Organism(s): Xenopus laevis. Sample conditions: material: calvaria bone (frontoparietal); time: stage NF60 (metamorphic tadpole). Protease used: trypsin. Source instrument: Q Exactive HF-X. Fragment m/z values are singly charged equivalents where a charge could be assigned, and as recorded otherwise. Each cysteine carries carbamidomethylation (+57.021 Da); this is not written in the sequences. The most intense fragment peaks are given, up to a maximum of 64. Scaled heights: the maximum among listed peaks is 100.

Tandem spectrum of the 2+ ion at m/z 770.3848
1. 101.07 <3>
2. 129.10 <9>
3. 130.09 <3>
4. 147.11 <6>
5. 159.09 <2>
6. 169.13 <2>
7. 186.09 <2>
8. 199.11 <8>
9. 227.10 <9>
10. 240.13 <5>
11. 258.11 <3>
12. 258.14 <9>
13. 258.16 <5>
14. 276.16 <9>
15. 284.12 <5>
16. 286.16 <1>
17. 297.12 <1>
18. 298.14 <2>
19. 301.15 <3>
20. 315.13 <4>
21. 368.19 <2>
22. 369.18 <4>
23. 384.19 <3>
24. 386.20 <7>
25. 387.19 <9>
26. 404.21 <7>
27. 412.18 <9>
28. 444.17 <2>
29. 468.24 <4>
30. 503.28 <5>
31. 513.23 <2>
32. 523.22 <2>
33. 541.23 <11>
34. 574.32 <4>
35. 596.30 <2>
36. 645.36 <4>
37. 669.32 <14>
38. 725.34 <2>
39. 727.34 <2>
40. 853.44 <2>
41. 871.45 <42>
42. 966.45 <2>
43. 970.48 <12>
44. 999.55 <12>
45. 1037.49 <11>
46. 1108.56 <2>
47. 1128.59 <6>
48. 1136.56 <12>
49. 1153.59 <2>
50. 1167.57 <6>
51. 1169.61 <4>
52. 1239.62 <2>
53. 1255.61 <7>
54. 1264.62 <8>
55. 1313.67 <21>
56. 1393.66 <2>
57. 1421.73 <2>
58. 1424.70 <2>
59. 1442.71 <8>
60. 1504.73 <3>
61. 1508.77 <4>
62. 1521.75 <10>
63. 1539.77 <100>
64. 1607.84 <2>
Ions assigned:
101.07	imm. Q
129.10	y1-H2O+
130.09	y1-NH3+
147.11	y1+
186.09	internal-GQ
199.11	a2+
227.10	b2+
258.11	internal-QE
258.14	y2-H2O+
276.16	y2+
284.12	b3+
297.12	internal-EGQ-H2O
298.14	internal-PEA
315.13	internal-EGQ
369.18	internal-PEAA
384.19	a4+
386.20	y3-H2O+
387.19	y3-NH3+
404.21	y3+
412.18	b4+
444.17	internal-EGQE
468.24	internal-PEAAV
503.28	y4+
513.23	a5+
523.22	b5-H2O+
541.23	b5+
574.32	y5+
645.36	y6+
669.32	b6+
853.44	y8-H2O+
871.45	y8+
966.45	b9+
999.55	y9+
1037.49	b10+
1108.56	a11+
1128.59	y10+
1136.56	b11+
1239.62	y11-NH3+
1264.62	b12+
1313.67	y12+
1393.66	b13+
1424.70	y13-H2O+
1442.71	y13+
1539.77	precursor+
Leading candidate: PEGQEKPEAAVQEK
ID confidence: confident
Elemental formula: C65H106N18O25
Explained intensity: 84%
Bond coverage: 12 of 13
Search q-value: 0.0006
Measured neutral mass: 1538.755 Da
Termini: one end was not made by the enzyme